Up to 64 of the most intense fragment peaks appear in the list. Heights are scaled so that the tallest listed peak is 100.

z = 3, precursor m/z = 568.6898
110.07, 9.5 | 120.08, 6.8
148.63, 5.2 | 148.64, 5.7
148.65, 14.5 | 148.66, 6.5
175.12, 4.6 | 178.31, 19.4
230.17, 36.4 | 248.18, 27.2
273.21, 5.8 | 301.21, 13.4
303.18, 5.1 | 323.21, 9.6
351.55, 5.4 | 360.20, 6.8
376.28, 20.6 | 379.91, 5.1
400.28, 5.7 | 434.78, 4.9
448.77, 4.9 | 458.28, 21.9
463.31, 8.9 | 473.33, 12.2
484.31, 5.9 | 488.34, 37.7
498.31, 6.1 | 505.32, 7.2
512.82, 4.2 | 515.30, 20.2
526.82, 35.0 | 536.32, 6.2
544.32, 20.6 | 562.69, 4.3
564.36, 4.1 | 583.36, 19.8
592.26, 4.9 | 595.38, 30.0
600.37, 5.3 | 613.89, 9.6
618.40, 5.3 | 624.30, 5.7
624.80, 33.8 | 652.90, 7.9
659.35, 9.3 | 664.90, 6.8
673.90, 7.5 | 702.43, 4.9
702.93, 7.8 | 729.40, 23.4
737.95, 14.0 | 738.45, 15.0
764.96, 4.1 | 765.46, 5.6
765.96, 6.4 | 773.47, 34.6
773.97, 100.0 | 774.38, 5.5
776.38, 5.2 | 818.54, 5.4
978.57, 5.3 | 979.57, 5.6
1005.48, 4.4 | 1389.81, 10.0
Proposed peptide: (+229.16)-AVDVDK(+229.16)LEK(+229.16)
P(correct): 0.99
Theoretical neutral mass: 1703.0438 Da
Error: +2.2 ppm
Intensity explained: 30%
Precursor neutral mass: 1703.048 Da
Peak assignments: tag ion at 230.17, a1 at 273.21, b1 at 301.21, y1 at 376.28, b2 at 400.28, y4++ at 488.34, y2 at 505.32, b3 at 515.30, p-H2O+++ at 562.69, y6++ at 595.38, b7++ at 600.37, y3 at 618.40, y7++ at 652.90, b8++ at 664.90, y8++ at 702.43, y8++ M+1 at 702.93, b5 at 729.40

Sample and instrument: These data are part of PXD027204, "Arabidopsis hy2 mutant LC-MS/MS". Species sampled: Arabidopsis thaliana. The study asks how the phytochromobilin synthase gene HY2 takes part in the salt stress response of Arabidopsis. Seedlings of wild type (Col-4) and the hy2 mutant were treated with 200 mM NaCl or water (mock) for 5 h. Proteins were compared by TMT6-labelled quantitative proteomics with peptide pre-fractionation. The sample: strain: Col-4; material: seedlings; genotype: wild type; medium: half-strength Murashige and Skoog, 1% sucrose, agar; fraction: 5. Digest: trypsin. Fragmentation was carried out by HCD, with Orbitrap Fusion Lumos as the instrument.